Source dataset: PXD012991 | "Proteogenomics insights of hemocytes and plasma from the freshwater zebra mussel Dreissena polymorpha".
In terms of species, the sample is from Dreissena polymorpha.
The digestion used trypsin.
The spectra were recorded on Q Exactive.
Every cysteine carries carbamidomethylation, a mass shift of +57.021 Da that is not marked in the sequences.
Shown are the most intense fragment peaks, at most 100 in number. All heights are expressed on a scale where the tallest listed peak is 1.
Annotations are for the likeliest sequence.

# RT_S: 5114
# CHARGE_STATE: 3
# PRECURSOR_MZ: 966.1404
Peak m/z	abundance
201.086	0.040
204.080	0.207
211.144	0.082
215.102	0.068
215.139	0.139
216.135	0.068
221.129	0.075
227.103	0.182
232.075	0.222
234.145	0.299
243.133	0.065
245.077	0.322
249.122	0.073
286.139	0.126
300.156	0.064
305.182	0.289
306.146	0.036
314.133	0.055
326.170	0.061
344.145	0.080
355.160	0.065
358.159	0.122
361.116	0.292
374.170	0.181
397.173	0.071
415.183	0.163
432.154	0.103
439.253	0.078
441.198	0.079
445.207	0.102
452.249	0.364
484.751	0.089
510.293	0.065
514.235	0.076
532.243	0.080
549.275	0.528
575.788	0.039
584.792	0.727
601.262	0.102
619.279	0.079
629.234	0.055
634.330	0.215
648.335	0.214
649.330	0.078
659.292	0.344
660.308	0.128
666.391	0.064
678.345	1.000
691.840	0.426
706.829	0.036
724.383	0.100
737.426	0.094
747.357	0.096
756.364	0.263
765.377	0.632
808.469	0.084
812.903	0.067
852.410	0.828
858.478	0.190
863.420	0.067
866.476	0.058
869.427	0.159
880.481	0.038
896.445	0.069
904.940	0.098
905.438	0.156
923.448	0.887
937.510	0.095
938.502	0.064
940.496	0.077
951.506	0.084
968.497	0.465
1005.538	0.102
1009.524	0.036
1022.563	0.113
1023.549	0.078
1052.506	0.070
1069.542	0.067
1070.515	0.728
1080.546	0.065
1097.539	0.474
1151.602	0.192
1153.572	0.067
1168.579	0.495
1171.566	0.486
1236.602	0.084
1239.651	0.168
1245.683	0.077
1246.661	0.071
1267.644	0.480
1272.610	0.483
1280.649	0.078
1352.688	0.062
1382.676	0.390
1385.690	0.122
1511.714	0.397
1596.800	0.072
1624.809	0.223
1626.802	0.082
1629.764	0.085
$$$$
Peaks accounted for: no ion series assigned
What it could be: not identified